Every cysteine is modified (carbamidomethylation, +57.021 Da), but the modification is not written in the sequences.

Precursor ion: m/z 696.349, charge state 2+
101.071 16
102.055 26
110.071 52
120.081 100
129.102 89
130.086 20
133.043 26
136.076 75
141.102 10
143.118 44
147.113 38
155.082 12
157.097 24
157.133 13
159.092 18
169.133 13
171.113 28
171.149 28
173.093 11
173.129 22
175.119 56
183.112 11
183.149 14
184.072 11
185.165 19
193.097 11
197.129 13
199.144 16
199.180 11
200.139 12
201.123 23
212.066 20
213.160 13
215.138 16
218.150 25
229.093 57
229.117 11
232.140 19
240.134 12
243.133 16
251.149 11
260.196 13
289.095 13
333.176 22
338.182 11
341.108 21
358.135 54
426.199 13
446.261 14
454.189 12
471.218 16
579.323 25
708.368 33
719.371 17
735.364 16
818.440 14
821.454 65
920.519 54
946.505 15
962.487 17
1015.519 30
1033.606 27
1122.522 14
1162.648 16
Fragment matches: nothing assigned
Peptide candidates: no reliable match

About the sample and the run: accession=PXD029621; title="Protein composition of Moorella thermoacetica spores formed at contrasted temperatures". Biological source: Moorella thermoacetica ATCC 39073. Digest: trypsin. The mass spectrometer used was Exactive Plus, with HCD as the fragmentation method.